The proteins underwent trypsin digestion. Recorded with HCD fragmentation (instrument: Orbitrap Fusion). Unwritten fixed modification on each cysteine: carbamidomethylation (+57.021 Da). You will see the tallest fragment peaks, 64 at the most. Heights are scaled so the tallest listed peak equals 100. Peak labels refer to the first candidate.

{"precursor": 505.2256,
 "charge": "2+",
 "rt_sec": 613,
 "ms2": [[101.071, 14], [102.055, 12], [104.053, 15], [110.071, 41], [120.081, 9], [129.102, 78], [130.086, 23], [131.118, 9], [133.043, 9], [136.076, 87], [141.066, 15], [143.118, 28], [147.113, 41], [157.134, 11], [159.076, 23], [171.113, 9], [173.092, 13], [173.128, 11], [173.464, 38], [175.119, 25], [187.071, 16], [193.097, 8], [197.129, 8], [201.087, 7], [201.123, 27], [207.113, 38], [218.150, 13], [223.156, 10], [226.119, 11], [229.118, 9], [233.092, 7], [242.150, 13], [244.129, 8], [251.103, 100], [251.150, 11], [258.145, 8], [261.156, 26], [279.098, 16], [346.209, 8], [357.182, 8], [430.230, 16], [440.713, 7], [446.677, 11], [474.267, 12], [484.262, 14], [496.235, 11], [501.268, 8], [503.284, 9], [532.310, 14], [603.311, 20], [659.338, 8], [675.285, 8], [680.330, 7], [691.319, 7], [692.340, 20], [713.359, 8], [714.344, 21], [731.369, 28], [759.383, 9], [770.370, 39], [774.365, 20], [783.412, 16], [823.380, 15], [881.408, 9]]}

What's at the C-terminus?
Lysine, i.e. K.

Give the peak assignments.
y1	147.113
y3	346.209
y5	532.310
y6	692.340
y7	823.380
b2	187.071
y1-H2O	129.102
y1-NH3	130.086
y2-NH3	258.145
a2	159.076
imm Q	101.071
imm E	102.055
imm M	104.053
imm C(cam)	133.043

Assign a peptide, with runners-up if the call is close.
GEMCSVAQK
Estimated confidence: confident, 99%

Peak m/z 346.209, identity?
Ion: y3. m/z: 346.209. Corresponds to the last 3 residues (AQK), charge 1+.

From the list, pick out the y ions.
y1, y3, y5, y6 and y7.

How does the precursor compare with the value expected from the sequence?
Compared with the calculated m/z (505.2257), the error amounts to -0.2 ppm.

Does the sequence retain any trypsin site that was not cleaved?
No missed cleavages.